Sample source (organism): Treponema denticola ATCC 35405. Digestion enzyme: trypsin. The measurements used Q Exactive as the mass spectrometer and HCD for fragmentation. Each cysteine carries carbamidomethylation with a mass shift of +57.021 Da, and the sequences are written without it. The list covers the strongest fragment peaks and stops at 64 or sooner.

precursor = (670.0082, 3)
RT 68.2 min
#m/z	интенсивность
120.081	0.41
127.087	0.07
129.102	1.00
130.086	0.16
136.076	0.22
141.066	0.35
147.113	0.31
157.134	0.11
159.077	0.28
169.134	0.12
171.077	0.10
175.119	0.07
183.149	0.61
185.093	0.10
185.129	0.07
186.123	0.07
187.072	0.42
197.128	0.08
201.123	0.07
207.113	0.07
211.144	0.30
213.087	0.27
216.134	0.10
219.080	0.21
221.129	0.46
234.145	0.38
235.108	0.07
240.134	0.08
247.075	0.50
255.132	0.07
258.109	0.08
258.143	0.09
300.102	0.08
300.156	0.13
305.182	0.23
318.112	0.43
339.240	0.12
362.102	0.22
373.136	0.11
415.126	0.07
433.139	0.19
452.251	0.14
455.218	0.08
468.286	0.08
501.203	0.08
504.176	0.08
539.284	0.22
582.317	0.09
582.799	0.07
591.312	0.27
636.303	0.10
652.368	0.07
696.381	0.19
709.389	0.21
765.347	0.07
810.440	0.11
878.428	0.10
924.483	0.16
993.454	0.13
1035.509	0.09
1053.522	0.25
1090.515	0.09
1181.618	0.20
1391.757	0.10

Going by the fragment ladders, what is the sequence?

The neutral mass is 2007.003 Da for the 3+ precursor at m/z 670.0082.

y ions: C-terminus first, starting mass water plus a proton (19.018):
y1 147.113: +128.095 = K
y2 234.145: +87.032 = S
y3 305.182: +71.037 = A
y4 452.251: +147.069 = F
y5 539.284: +87.033 = S
y6 652.368: +113.084 = L/I
y7 709.389: +57.021 = G
y8 810.440: +101.051 = T
y9 924.483: +114.043 = N
y10 1053.522: +129.039 = E
y11 1181.618: +128.096 = K
y13 1391.757: +210.139 = a gap that could be L/I + P
From: last y ion; to: whole peptide (MH+); difference: 616.25 = a stretch of undetermined residues

b ions in order from the N-terminus, measured from a proton (1.007):
b? 187.072: +186.065 = a gap that could be W, or A + D, or E + G
b? 318.112: +131.040 = M
b? 433.139: +115.027 = D
b? 504.176: +71.037 = A

b 504.176 plus y 1391.757 differs from the neutral mass plus two protons by 113.08 = L/I

Sequence with mass gaps: [186.065 Da]MDAL[210.139 Da]KENTGLSFASK. L is written for L/I.

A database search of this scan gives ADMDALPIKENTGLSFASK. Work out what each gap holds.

186.065 Da is AD, whose residues add up to 186.064.
210.139 Da is PI, whose residues add up to 210.137.
Whole peptide: calculated 2006.998 Da, measured 2007.003.

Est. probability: 99%
Peak identities: Imm-F (120.081), y1-H2O (129.102), y1-NH3 (130.086), y1 (147.113), int AL-CO (157.134), a2 (159.077), int LP-CO (183.149), int AL (185.129), b2 (187.072), int LS (201.123), int SF-CO (207.113), int LP (211.144), y2-H2O (216.134), int DM-CO (219.080), y2 (234.145), int SF (235.108), int KE-H2O (240.134), int DM (247.075), int KE (258.143), b3-H2O (300.102), int DAL (300.156), y3 (305.182), b3 (318.112), int PIK (339.240), int DMD (362.102), b4-H2O (415.126), b4 (433.139), y4 (452.251), int PIKE (468.286), b5 (504.176), y5 (539.284), y11-NH3 2+ (582.799), y11 2+ (591.312), y6 (652.368), y13 2+ (696.381), y7 (709.389), y8 (810.440), y9 (924.483), y10-H2O (1035.509), y10 (1053.522), y11 (1181.618), y13 (1391.757)